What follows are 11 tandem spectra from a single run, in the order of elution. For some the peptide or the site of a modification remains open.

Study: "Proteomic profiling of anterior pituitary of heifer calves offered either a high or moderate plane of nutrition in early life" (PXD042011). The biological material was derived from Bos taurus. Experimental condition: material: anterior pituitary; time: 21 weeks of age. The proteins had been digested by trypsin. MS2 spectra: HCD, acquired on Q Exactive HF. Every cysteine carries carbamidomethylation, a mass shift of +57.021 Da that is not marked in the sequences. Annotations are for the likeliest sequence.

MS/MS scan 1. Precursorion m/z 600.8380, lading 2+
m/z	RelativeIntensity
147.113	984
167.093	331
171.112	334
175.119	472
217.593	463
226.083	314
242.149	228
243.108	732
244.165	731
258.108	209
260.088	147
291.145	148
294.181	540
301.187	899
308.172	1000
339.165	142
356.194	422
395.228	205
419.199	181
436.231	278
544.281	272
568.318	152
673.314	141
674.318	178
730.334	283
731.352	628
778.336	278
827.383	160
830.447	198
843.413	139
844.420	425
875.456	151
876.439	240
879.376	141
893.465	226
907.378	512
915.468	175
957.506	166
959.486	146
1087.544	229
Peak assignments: y1 +R 175.12
ID: GRLELELQSR
Posterior probability: 60%
Other possibilities: DSVSRKGNLPK - 10%
More than one sequence is compatible with the scan.

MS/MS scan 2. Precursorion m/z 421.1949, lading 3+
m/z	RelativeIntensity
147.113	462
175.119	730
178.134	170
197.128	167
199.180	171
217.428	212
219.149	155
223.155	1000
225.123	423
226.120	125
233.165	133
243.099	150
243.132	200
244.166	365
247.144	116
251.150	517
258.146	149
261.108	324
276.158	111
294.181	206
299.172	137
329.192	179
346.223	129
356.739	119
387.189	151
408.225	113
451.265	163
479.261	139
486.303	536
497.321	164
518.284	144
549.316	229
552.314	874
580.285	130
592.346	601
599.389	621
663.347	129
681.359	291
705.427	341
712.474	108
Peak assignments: y1 +K 147.11, y2 +E 276.16, y4 +LE 518.28, y2-H2O 258.15, y3-H2O 387.19
ID: DQHSFELEEK
Posterior probability: 90%
PTMs: none
Error: +0.5 ppm
Probably mixed in: HILANFK, 2+, precursor 421.75. Ions: b2 251.15, y2 294.18, y3 408.23, y4 479.26, b5 549.32, y5 592.35, y6 705.43

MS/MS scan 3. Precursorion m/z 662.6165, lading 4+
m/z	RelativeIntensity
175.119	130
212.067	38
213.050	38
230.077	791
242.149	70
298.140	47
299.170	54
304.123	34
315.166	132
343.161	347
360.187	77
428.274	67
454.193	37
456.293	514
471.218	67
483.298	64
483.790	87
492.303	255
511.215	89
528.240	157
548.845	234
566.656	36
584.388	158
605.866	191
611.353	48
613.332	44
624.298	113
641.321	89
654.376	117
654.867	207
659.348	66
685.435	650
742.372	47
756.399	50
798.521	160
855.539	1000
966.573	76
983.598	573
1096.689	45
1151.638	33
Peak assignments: y1 +R 175.12, y6 659.35, y7 +P 756.40, b15+++ 566.66
ID: KISLQNQPIGVHREPPPPPSSVNR
Posterior probability: 60%

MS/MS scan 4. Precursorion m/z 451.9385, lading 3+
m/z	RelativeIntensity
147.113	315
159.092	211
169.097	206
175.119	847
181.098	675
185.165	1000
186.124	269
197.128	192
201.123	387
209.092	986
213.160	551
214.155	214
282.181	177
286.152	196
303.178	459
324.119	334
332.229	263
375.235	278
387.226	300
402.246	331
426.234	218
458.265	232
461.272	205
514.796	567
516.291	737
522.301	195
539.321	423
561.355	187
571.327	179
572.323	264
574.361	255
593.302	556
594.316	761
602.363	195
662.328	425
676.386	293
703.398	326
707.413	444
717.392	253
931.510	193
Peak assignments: y1 +R 175.12, y6 707.41, y8 +SH 931.51, y10++ +IP 571.33, b2 +VI 213.16, a2 185.17
ID: VIIPSHLAYGKR
Posterior probability: 90%
PTMs: none
Error: +0.6 ppm

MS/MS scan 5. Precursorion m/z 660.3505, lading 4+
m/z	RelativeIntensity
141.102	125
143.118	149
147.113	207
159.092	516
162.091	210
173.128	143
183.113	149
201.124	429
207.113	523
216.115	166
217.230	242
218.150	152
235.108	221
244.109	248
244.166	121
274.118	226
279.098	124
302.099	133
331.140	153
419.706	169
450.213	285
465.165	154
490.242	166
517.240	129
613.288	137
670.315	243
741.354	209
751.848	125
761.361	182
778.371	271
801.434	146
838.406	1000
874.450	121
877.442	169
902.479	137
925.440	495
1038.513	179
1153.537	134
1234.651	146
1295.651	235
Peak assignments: y1 +K 147.11, y12 1295.65, b7 801.43, b8 +T 902.48
ID: KVEITTETISLQPDSGVVESSYKK
Posterior probability: 60%
Probably mixed in: FSGWYDADLSPAGHEEAK, 3+, precursor 660.63. Ions: y2 218.15, b2 235.11, y6 670.32, y7 741.35, y8 838.41, y9 925.44

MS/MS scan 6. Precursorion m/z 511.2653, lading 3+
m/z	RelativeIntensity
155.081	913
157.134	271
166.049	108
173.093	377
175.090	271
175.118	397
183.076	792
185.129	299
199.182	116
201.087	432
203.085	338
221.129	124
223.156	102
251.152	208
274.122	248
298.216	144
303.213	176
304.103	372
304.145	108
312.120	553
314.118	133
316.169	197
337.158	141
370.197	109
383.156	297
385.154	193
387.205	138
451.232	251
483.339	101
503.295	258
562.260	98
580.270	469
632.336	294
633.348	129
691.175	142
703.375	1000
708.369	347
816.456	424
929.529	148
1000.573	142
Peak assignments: y2 +RK 303.21, y4 +AE 503.30, y5 +E 632.34, y6 +A 703.38, y7 +L 816.46, y8 +L 929.53, y9 +A 1000.57, b2 +EA 201.09, b2-H2O 183.08, b3-H2O 312.12, b4-H2O 383.16, a2 173.09, internal AL-CO 157.13, internal AM-CO 175.09, internal AL 185.13, internal AM 203.09, internal AMA 274.12, internal MAL 316.17, internal AMAL 387.21
ID: EAEAMALLAEAERK
Posterior probability: 99%
PTMs: none
Error: +1.9 ppm

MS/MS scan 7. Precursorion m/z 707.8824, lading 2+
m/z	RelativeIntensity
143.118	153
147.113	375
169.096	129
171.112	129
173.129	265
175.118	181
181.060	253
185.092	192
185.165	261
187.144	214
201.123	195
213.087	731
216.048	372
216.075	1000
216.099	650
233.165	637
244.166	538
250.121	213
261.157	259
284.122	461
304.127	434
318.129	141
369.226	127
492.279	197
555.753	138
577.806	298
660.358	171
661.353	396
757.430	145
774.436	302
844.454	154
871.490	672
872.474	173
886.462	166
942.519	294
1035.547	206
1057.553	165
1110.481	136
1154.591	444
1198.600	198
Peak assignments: y1 +K 147.11, y6 661.35, y7 +L 774.44, y8 +P 871.49, y9 +A 942.52, y10 +D 1057.55, y11++ +P 577.81, b2 +LF 261.16, b11 1154.59, a2 233.17, internal PDA 284.12
ID: LFPDAPLSLEANK
Posterior probability: 99%
PTMs: none
Error: -0.1 ppm

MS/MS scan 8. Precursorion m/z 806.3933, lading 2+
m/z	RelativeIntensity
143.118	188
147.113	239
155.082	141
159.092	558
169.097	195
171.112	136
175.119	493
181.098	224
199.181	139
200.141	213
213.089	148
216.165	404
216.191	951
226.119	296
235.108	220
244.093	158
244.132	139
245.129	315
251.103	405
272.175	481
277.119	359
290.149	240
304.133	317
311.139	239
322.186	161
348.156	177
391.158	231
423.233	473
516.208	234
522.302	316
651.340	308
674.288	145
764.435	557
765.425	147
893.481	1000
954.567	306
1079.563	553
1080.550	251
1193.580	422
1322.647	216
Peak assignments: y1 +R 175.12, y2 +F 322.19, y3 +T 423.23, y4 +V 522.30, y5 +E 651.34, y6 +L 764.44, y7 +E 893.48, y8 +W 1079.56, y9 +N 1193.58, y10 +E 1322.65, b3 +AAF 290.15, b5-NH3 516.21, internal EN 244.09, internal FE 277.12, internal AFE 348.16, internal FEN 391.16, imm. W 159.09
ID: AAFENWELEVTFR
Posterior probability: 99%
PTMs: none
Error: -0.5 ppm

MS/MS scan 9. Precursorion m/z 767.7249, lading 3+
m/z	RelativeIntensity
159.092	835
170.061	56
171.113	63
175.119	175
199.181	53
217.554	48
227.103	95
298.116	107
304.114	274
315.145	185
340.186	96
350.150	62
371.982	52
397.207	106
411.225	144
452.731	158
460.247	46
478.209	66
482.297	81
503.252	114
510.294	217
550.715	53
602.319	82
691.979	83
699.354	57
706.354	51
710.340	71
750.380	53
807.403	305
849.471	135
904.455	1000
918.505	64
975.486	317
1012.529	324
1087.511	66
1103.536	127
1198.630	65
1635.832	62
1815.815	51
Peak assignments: y1 +R 175.12, y4 +LGD 460.25, y6 +SY 710.34, y7 +P 807.40, y8 +P 904.46, y8++ 452.73, y9 +A 975.49, y10 +Q 1103.54, b4 397.21, b5 +I 510.29, b8 +PEL 849.47, b9 +Y 1012.53, b10 +W 1198.63, a5 482.30, internal LG 171.11, internal PE 227.10, internal WQ 315.15, internal IPE 340.19, internal YW 350.15, internal PEAI 411.23, internal YWQ 478.21, internal PELY 503.25, imm. W 159.09
ID: VPEAIPELYWQAPPSYLGDR
Posterior probability: 99%
PTMs: none
Error: +2.2 ppm

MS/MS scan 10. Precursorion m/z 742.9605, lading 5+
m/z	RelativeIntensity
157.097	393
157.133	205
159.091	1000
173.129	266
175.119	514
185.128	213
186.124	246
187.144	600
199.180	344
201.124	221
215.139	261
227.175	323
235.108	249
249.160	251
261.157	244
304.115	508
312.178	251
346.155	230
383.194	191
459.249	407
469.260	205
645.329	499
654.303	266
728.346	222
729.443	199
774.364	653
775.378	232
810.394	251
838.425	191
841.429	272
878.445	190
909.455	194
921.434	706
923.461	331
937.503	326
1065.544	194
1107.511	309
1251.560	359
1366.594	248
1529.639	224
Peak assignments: y1 +R 175.12, y2 +H 312.18, y3 +F 459.25, y4 +W 645.33, y5 +E 774.36, y6 +F 921.43, y7 +W 1107.51, y9 +GS 1251.56, y10 +D 1366.59, y11 +Y 1529.64, b2 +GV 157.10, b8 810.39, b9 +L 923.46, b11 +AA 1065.54, internal IA-CO 157.13, internal VT-CO 173.13, internal IA 185.13, internal GK 186.12, internal VT 201.12, internal AY 235.11, internal CGK 346.16, internal PDVA 383.19, imm. W 159.09
ID: GVTACHIALAAYLCGKPDVAIYDGSWFEWFHR
Posterior probability: 90%
PTMs: only the fixed ones
Error: +1.7 ppm

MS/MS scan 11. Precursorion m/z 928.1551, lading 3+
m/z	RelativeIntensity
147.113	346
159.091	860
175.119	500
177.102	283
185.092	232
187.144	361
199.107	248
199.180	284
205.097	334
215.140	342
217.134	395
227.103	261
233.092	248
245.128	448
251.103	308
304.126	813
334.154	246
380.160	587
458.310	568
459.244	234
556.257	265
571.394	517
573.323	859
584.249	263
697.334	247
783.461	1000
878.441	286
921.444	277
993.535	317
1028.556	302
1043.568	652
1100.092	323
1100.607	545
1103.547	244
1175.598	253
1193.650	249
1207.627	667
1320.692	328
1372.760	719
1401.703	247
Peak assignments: y1 +K 147.11, y5 573.32, y7 +PL 783.46, y10 +SSA 1028.56, y19++ 1043.57, y20++ +L 1100.09, b2 +YS 251.10, b4 +FW 584.25, b5 +L 697.33, y4-NH3 459.24, b2-H2O 233.09, b3-H2O 380.16, a4 556.26, imm. W 159.09
ID: YSFWLTTVRPDLQFSSAPLPDTLK
Posterior probability: 90%
PTMs: none
Error: +2.0 ppm